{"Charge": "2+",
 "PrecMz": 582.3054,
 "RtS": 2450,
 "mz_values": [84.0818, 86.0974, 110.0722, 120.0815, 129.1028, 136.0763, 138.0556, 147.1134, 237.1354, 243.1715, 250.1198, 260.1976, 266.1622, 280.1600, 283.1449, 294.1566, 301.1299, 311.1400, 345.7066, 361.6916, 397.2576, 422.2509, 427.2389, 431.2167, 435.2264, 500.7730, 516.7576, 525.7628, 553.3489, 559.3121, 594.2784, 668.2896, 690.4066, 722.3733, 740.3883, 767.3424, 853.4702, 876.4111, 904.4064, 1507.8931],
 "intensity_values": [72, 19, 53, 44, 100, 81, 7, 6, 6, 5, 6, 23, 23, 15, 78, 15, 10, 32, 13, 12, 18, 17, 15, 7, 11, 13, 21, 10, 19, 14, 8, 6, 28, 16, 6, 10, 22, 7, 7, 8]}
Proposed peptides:
- YFYHGVHKI | 99%
PTMs: none
Chemical formula: C58H78N14O12
Calculated monoisotopic mass: 1162.5924 Da
Error: +3.3 ppm
Share of listed intensity explained: 73%
Bonds covered: 8 of 8
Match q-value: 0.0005
Protein match: Fanconi anemia group J protein (BRIP1, Q9BX63)
Observed mass: 1162.596 Da
Order taken from the database: none
Peak annotations: {"136.0763": "imm. Y", "283.1449": "a2", "84.0818": "imm. K-17", "110.0722": "imm. H", "120.0815": "imm. F", "311.1400": "b2", "690.4066": "y6", "266.1622": "internal HK", "260.1976": "y2", "853.4702": "y7", "516.7576": "b8^2", "86.0974": "imm. L/I", "553.3489": "y5", "397.2576": "y3", "422.2509": "internal GVHK", "427.2389": "y7^2", "294.1566": "internal HGV", "345.7066": "y6^2", "500.7730": "y8^2", "301.1299": "internal YH", "431.2167": "internal HGVH", "904.4064": "b7", "668.2896": "b5", "237.1354": "internal VH", "243.1715": "y2-17"}

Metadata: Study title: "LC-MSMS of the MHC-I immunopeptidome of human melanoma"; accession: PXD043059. Sample organism: Homo sapiens. Recorded for this sample: extract: MHC class I immunoprecipitated peptides. Data were acquired on peptides that had not been treated with a protease. The peptides were measured on orbitrap.